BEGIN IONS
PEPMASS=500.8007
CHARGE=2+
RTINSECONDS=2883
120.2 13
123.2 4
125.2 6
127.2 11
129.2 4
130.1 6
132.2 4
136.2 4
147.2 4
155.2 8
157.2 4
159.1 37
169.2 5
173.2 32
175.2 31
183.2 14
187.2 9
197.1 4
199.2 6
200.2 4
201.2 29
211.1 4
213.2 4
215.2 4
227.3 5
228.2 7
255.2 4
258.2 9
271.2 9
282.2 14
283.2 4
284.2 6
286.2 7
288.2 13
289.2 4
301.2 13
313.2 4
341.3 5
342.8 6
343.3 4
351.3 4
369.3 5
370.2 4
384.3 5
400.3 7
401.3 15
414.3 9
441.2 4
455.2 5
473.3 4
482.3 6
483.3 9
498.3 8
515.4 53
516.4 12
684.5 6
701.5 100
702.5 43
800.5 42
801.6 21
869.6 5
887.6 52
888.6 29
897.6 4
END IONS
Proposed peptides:
#1 LSVWNLLR: 0.99
Modified residues: none; Formula: C47H77N13O11; Theoretical neutral mass: 999.5866 Da; Backbone bonds with an ion: 7 of 7; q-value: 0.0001; Species: Apis mellifera; Residues the ladder does not order: none
Interpreted peaks:
  157.2 y1-H2O
  159.1 imm. W
  173.2 a2
  175.2 y1
  183.2 b2-H2O
  201.2 b2
  258.2 y4^2
  271.2 y2-NH3
  282.2 b3-H2O
  288.2 y2
  351.3 y5^2
  384.3 y3-NH3
  401.3 y3
  498.3 y4-NH3
  515.4 y4
  516.4 y4 13C
  684.5 y5-NH3
  701.5 y5
  702.5 y5 13C
  800.5 y6
  801.6 y6 13C
  869.6 y7-H2O
  887.6 y7
  888.6 y7 13C

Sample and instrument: Organism of origin: Apis mellifera. Sample details: material: hemocytes; extract: cell-surface tryptic shaving peptides. Digestion: trypsin. Note that the data were acquired on Orbitrap Exploris 240 with HCD fragmentation. Fragment m/z values are accurate only to about 0.5.